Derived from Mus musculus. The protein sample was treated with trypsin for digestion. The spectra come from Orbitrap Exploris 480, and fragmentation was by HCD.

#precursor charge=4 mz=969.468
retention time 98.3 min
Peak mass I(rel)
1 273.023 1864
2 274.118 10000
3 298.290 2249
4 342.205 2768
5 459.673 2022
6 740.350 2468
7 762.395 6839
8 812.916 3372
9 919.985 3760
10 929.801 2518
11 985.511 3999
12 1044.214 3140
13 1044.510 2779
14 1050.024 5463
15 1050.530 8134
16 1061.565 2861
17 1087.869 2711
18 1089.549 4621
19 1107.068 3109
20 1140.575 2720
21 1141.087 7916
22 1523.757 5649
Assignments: b2 at 274.12, y13++ at 762.40, y14++ at 812.92, y8 at 985.51, y18++ at 1050.02, y18++ 13C at 1050.53, y13 at 1523.76
Call: SWVNQMESQTGEASKLPYDVTPEQALSHEEVKTR (prob. 0.60)
Measured neutral mass: 3873.843 Da